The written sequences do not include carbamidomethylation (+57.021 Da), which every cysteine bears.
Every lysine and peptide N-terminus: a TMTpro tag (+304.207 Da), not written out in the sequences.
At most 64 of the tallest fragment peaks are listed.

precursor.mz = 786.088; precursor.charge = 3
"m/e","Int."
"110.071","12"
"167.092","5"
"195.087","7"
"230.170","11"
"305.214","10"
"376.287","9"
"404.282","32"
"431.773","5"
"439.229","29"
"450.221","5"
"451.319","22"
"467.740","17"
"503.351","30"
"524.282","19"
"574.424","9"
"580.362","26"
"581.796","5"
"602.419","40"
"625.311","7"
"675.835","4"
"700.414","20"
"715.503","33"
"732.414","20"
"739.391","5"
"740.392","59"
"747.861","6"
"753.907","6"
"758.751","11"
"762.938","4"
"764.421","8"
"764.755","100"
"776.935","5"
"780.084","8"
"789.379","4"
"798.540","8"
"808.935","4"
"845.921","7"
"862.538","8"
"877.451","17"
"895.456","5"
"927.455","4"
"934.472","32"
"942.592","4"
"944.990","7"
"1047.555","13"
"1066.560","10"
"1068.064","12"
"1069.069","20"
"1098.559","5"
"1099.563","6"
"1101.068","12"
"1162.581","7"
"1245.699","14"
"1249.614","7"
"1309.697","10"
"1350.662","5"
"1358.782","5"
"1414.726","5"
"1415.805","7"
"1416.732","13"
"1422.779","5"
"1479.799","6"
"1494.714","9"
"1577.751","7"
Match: VVVLM(ox)GSTSDLGHCEK, very high
Modifications: oxidation on M5; Calculated mass: 2355.2423 Da; Share of listed intensity explained: 77%; Bond coverage: 14 of 15; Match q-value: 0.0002; Protein match: Bifunctional phosphoribosylaminoimidazole carboxylase/phosphoribosylaminoimidazole succinocarboxamide synthetase (PAICS, P22234); Observed mass: 2355.242 Da; Order not shown by the fragments: G6-S7
Identified fragments:
- imm. H, 110.071
- int. GH-CO, 167.092
- int. GH, 195.087
- cleaved tag, 305.214
- a1, 376.287
- b1, 404.282
- y4²⁺, 439.229
- y1, 451.319
- y5²⁺, 467.740
- b2, 503.351
- y6²⁺, 524.282
- a3, 574.424
- y2, 580.362
- y7²⁺, 581.796
- b3, 602.419
- y8²⁺, 625.311
- y9²⁺, 675.835
- b4, 715.503
- y3, 740.392
- y11²⁺, 747.861
- p-CH4SO³⁺, 764.755
- p-H2O³⁺, 780.084
- b5-CH4SO, 798.540
- b13²⁺, 808.935
- b5, 862.538
- y4, 877.451
- y14-CH4SO²⁺, 895.456
- y14²⁺, 927.455
- y5, 934.472
- b7-CH4SO, 942.592
- y6, 1047.555
- y7, 1162.581
- b10-CH4SO, 1245.699
- y8, 1249.614
- b10, 1309.697
- y9, 1350.662
- b11-CH4SO, 1358.782
- b12-CH4SO, 1415.805
- b11, 1422.779
- b12, 1479.799
- y11, 1494.714
- y12-CH4SO, 1577.751

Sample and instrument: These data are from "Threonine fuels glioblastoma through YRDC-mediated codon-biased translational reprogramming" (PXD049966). Sample source (organism): Homo sapiens. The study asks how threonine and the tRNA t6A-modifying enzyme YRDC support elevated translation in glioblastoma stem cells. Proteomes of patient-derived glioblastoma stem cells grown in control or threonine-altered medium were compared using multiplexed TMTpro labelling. The sample: strain: GSC456; material: glioblastoma stem cells; health: glioblastoma; fraction: 04. The proteins were cleaved with trypsin. The instrument was Orbitrap Fusion Lumos, and the fragmentation method was HCD.